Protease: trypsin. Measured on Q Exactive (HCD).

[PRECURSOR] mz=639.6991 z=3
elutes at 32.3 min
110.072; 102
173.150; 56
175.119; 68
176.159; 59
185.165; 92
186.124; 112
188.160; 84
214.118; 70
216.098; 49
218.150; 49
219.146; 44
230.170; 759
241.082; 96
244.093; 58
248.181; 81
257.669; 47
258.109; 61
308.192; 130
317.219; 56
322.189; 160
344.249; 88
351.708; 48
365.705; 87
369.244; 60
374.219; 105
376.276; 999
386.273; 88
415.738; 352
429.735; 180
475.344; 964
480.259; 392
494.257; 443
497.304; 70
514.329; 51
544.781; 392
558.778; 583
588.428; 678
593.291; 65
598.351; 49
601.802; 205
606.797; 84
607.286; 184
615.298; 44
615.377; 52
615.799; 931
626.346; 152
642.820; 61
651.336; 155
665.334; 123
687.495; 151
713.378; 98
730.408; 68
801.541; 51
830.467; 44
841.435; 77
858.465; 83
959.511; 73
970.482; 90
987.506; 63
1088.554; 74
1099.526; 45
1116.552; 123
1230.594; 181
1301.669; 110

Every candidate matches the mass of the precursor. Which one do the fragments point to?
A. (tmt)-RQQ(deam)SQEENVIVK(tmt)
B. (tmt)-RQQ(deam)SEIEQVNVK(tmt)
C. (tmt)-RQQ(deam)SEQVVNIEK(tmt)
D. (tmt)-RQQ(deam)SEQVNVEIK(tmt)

Option A, (tmt)-RQQ(deam)SQEENVIVK(tmt). Per candidate, the matched b and y ions number 21 for A, 8 for B, 9 for C and 9 for D.

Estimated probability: 0.98
Peak labels: 186.124 NV-CO internal; 214.118 NV internal; 216.098 SQ internal; 230.170 whole tag; 244.093 EN internal; 257.669 b2^2; 258.109 QQ(deam) internal; 322.189 b3^2; 344.249 y4^2; 365.705 b4^2; 376.276 y1; 386.273 b1; 429.735 b5^2; 475.344 y2; 494.257 b6^2; 497.304 b2-NH3; 514.329 b2; 558.778 b7^2; 588.428 y3; 606.797 b8-H2O^2; 607.286 b8-NH3^2; 615.377 a3; 615.799 b8^2; 626.346 b3-NH3; 665.334 b9^2; 687.495 y4; 713.378 b4-NH3; 730.408 b4; 801.541 y5; 830.467 a5; 841.435 b5-NH3; 858.465 b5; 959.511 a6; 970.482 b6-NH3; 987.506 b6; 1088.554 a7; 1099.526 b7-NH3; 1116.552 b7; 1230.594 b8